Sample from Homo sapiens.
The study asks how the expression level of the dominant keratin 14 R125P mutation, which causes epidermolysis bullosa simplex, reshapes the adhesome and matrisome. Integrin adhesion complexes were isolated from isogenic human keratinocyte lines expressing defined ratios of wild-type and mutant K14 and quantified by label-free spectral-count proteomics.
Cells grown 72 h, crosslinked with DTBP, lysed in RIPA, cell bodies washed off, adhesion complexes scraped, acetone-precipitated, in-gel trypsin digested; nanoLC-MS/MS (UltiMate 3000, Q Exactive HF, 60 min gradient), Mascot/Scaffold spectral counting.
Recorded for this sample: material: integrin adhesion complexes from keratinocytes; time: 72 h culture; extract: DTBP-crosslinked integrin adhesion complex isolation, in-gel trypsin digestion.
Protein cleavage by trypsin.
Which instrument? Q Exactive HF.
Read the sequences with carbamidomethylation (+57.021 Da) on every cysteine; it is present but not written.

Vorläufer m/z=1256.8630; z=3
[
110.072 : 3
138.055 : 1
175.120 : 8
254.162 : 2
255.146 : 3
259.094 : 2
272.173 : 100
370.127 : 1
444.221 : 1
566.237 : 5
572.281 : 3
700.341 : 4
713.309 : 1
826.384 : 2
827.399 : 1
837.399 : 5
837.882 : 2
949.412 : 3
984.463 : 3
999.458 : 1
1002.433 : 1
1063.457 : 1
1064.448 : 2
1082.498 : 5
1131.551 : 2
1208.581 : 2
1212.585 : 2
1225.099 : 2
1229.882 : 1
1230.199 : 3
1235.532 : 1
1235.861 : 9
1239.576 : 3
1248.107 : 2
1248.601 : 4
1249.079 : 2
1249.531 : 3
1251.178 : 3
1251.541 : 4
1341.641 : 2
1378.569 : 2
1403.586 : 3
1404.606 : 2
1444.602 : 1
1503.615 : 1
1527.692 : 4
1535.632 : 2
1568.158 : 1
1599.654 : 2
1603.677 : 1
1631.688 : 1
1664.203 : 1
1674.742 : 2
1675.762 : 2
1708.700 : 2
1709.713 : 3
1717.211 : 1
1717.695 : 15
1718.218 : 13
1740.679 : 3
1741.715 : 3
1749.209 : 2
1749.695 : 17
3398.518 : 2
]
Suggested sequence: SSVM[+15.9949]RENENGEEEEEEAEFGEEDLFHQQGDPR
Probability correct: 0.99
Other contenders: none close
Modifications: oxidation on M4
Chemical formula: C153H226N44O66S
Monoisotopic mass: 3767.5401 Da
Backbone bonds with an ion: 16 of 31
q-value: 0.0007
Source protein: Lamin-B2 (LMNB2, Q03252)
Organism: Homo sapiens
Peaks accounted for:
ion	m/z
y2	272.17
y1	175.12
y7	837.40
y6	700.34
y21-H2O++	1251.54
y13	1527.69
b8	949.41
y5	572.28
y2-NH3	255.15
y8	984.46
b11	1249.53
p-NH3+++	1251.18
imm(H)	110.07
b30-NH3++	1740.68
y10	1212.59
b12	1378.57
int. EE	259.09
y14	1674.74
y2-H2O	254.16
y11	1341.64
b30++	1749.21
y14++	837.88
p-CH4SO+++	1235.53
y17++	1002.43
b9-CH4SO	999.46
b9	1063.46
y4	444.22